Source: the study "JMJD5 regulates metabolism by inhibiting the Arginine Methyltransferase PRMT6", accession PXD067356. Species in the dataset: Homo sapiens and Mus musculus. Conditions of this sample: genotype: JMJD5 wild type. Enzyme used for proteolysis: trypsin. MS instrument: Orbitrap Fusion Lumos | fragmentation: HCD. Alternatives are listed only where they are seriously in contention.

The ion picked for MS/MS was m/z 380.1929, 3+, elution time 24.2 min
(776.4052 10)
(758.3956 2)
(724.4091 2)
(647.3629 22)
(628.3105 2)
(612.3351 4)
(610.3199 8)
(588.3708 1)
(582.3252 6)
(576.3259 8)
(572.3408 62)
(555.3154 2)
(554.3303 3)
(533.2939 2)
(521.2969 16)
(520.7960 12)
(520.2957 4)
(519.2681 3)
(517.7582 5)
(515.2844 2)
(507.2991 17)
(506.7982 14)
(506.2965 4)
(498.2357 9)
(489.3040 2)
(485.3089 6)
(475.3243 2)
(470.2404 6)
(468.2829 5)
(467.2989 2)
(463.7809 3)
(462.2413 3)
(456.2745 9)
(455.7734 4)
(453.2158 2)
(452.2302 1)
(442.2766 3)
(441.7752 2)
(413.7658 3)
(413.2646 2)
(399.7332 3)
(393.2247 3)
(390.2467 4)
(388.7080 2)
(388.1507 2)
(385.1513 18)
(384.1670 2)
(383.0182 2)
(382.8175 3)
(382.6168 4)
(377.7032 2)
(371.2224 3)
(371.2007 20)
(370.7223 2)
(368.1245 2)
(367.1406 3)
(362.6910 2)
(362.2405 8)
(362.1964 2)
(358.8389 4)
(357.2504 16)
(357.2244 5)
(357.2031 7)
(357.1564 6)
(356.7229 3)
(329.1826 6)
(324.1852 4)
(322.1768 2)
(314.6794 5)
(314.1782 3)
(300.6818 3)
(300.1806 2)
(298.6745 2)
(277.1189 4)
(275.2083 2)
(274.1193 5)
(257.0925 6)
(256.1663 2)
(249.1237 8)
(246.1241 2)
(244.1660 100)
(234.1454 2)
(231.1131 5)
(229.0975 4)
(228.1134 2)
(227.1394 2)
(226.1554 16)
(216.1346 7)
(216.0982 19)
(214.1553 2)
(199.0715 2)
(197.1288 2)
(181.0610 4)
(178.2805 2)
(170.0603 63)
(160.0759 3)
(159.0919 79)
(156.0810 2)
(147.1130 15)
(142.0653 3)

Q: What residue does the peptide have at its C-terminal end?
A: That is lysine (K).

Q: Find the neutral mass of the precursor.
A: 1137.557 Da, the result of (m/z minus 1.00728) times 3.

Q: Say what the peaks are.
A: 147.1130 -> y1, 159.0919 -> immonium W, 199.0715 -> b2-17, 216.0982 -> b2, 216.1346 -> y2-18, 234.1454 -> y2, 324.1852 -> y5^2+, 388.7080 -> y6^2+, 390.2467 -> y3, 453.2158 -> b7^2+, 462.2413 -> y7^2+, 517.7582 -> y8-17^2+, 576.3259 -> y4, 647.3629 -> y5, 758.3956 -> y6-18, 776.4052 -> y6

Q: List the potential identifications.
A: SQFEAWRSK
Conf.: 0.99

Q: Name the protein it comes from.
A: PAX3- and PAX7-binding protein 1 (PAXBP1, Q9Y5B6, Homo sapiens), residues 600 to 608.

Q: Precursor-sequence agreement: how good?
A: The computed m/z is 380.1928; the error is therefore +0.1 ppm.

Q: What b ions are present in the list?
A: b2 and b7.